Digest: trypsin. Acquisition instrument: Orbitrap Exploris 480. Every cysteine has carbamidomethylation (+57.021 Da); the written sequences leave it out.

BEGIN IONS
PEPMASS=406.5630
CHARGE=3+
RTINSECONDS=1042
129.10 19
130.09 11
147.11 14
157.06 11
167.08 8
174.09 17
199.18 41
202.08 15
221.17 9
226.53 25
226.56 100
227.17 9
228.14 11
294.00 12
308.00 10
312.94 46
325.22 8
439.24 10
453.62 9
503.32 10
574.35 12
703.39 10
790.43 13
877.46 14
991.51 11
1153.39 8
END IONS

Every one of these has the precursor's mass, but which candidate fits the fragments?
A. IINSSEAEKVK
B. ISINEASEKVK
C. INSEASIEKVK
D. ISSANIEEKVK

A, peptide IINSSEAEKVK. The b and y ions that match come to 8 for A, 3 for B, 3 for C and 2 for D.

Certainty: 99%
Ions assigned: y1-H2O = 129.10, y1-NH3 = 130.09, y1 = 147.11, a2 = 199.18, b2 = 227.17, y4 = 503.32, y5 = 574.35, y6 = 703.39, y7 = 790.43, y8 = 877.46, y9 = 991.51